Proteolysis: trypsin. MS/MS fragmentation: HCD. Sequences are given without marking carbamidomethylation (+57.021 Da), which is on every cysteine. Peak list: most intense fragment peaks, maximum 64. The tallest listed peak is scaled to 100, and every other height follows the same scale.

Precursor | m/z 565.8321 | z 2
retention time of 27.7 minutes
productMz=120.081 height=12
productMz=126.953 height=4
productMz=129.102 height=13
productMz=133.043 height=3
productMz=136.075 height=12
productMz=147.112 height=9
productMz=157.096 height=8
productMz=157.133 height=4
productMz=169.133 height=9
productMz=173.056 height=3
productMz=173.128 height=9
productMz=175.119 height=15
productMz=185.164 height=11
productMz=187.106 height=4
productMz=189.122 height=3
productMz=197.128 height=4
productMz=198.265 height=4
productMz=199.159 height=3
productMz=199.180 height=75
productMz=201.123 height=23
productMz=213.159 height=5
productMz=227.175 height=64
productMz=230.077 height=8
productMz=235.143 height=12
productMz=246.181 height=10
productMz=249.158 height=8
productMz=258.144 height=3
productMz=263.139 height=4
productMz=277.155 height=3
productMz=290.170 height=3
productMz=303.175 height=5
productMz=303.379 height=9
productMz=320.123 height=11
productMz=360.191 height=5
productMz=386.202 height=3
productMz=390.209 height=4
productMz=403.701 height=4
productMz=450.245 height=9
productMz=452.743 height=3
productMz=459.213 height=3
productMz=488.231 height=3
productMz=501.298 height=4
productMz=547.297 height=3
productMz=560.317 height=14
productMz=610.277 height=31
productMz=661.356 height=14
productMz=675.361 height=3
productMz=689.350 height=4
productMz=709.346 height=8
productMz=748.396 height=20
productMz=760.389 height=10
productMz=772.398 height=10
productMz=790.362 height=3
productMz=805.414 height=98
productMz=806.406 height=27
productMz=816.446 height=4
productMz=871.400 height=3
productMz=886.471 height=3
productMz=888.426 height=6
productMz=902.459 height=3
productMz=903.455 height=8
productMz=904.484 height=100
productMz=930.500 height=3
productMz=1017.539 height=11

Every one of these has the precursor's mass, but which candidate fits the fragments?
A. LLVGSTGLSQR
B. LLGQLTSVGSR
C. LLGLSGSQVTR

A fits best. The number of matched b and y ions is 10 for A, 4 for B and 4 for C.

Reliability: firm
Fragment ions:
129.102: internal VG-CO
157.096: internal VG
173.128: internal LS-CO
175.119: y1
185.164: internal LV-CO
199.180: a2
201.123: internal LS
213.159: internal LV
227.175: b2
258.144: internal GLS
303.175: y2
386.202: internal GLSQ
390.209: y3
452.743: y9++
560.317: y5
661.356: y6
748.396: y7
805.414: y8
886.471: y9-H2O
904.484: y9